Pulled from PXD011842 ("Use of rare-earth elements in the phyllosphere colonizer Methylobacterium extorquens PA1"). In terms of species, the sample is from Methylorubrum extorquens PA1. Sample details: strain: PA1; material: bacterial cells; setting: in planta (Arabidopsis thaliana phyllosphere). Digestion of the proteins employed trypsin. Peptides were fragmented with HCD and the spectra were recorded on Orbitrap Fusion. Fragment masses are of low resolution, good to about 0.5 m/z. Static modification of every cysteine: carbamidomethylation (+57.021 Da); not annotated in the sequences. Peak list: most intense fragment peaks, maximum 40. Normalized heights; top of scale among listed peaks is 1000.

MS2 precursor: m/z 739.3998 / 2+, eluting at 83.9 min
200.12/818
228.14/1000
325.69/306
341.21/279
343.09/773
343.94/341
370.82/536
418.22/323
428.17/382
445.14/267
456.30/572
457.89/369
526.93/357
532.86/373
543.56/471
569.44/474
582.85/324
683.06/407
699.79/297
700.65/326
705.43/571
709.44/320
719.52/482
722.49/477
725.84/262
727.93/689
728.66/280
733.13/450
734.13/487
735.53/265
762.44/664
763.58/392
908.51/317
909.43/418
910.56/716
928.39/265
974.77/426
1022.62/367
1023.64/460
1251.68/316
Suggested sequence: NLDILFGASESLAK (prob. 0.99)
Chemical formula: C66H108N16O22; Theoretical neutral mass: 1476.7824 Da; Precursor neutral mass: 1476.785 Da; Stretches of unproven order: N1-L2, A8-E10, S11-K14
Fragment assignments:
  200.12 a2 or y2-H2O
  228.14 b2
  343.09 b3
  418.22 y4
  456.30 b4
  569.44 b5
  705.43 y7
  762.44 y8
  763.58 y8+i
  909.43 y9
  1022.62 y10